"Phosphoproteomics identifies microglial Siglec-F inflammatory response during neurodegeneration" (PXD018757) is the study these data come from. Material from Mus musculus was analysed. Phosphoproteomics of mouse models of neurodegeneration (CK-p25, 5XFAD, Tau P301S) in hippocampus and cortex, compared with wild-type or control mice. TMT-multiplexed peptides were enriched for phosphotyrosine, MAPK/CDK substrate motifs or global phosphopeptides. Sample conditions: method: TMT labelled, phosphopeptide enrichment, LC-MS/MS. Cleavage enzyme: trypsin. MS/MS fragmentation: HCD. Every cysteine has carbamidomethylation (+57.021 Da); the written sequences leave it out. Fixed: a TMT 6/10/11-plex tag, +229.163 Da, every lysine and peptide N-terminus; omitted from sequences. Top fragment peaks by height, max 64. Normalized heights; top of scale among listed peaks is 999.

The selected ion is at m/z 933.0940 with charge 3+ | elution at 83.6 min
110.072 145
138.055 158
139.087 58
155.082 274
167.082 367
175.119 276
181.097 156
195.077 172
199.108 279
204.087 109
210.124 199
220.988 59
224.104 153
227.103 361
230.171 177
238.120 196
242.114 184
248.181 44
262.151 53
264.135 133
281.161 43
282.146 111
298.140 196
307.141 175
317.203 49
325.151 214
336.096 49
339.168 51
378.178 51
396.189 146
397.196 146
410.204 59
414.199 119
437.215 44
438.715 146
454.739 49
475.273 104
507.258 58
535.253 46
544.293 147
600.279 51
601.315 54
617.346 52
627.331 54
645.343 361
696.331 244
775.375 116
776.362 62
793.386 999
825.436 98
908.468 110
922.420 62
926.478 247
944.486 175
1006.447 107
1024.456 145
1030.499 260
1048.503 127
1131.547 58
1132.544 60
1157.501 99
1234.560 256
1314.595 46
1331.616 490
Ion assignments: 175.119: y(1) +R; 262.151: y(2) +S; 696.331: y(6); 793.386: y(7) +P; 397.196: y(7)^2; 1048.503: y(10) +PGT; 317.203: b(1) +S; 475.273: b(3) +GT; 775.375: y(7)-H2O; 776.362: y(7)-NH3; 438.715: y(8)-H2O^2; 1030.499: y(10)-H2O; 1131.547: y(11)-H3PO4; 544.293: b(4)-H2O; 645.343: b(5)-H3PO4; 944.486: b(8)-H3PO4; 1024.456: b(8)-H2O; 224.104: internal PGS-H2O; 242.114: internal PGS; 264.135: internal PPS-H2O; 282.146: internal PPS; 336.096: internal T[+79.9663]PG; 414.199: internal PGSTA; 230.171: tag ion; 1132.544: y(11)-H3PO4+i
Rank 1: SGTST[+79.9663]PTTPGSTAIT[+79.9663]PGTPPSYSSR
Chance of being right: 0.35
Not ruled out: SGTS[+79.9663]TPTTPGSTAIT[+79.9663]PGTPPSYSSR 0.25; something else 0.40